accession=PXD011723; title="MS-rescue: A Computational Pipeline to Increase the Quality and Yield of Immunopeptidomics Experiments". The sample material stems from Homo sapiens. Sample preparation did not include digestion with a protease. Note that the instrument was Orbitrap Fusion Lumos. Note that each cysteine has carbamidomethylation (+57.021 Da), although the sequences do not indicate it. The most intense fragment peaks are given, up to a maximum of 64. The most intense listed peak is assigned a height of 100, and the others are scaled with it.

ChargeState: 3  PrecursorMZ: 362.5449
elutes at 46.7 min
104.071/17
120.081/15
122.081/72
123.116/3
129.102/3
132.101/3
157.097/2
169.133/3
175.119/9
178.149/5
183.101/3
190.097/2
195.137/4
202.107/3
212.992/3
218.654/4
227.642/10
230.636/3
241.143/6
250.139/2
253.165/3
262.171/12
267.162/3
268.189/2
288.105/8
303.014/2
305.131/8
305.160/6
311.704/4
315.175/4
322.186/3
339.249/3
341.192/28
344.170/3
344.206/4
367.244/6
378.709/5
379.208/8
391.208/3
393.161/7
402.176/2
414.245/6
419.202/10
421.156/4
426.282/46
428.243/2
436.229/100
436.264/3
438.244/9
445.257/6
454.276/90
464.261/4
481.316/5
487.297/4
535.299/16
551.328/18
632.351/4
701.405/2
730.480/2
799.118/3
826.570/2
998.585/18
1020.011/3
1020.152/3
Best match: SPRLPVGGFR - very high
Modifications: none; Molecular formula: C49H80N16O12; Precursor error: -1.2 ppm; Share of listed intensity explained: 60%; Neutral mass: 1084.613 Da
Fragment ions: 436.229 is y4, 454.276 is b4, 426.282 is a4, 341.192 is b3, 551.328 is b5, 998.585 is y9, 535.299 is y5, 120.081 is imm(F), 419.202 is y4-NH3, 227.642 is b4²⁺, 175.119 is y1, 379.208 is y3, 367.244 is int. PRL, 305.160 is y2-NH3, 632.351 is y6, 267.162 is b5-H2O²⁺, 436.264 is b4-H2O, 322.186 is y2, 157.097 is a2